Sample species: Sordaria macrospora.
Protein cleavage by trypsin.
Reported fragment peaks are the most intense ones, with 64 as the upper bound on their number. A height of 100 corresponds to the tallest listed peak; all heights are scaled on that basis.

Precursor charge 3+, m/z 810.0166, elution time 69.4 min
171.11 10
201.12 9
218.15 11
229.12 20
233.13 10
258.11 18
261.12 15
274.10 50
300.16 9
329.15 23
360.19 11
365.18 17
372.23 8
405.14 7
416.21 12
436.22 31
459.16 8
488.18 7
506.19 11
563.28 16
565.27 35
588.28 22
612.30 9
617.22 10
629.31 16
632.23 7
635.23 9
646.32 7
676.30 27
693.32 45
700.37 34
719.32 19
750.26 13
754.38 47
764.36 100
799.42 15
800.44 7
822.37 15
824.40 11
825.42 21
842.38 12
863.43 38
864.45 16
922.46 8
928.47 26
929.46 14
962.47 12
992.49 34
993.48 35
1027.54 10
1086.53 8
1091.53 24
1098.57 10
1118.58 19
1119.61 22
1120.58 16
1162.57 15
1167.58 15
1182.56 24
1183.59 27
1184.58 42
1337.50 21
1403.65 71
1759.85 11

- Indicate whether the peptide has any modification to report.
  Yes, the peptide is modified: oxidation on M20.

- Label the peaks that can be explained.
  218.15 [y2], 365.18 [y3], 436.22 [y4], 565.27 [y5], 693.32 [y6], 764.36 [y7], 863.43 [y8], 1091.53 [y10], 1162.57 [y11], 646.32 [y12 2+], 274.10 [b3], 405.14 [b4], 506.19 [b5], 635.23 [b6], 750.26 [b7], 1337.50 [b12], 201.12 [y2-NH3], 372.23 [y4-CH4SO], 676.30 [y6-NH3], 700.37 [y7-CH4SO], 1027.54 [y10-CH4SO], 488.18 [b5-H2O], 617.22 [b6-H2O], 300.16 [int EAV], 329.15 [int QEA]

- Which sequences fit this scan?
  SADMTEDMQQEAVEVAQEAM(ox)AK (prob. 99%)

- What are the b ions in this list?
  b3, b4, b5, b6, b7 and b12.

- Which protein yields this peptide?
  Dynein light chain (SMACR_05752, A0A8S8ZJP2), residues 23 to 44.

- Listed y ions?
  y2, y3, y4, y5, y6, y7, y8, y10, y11 and y12.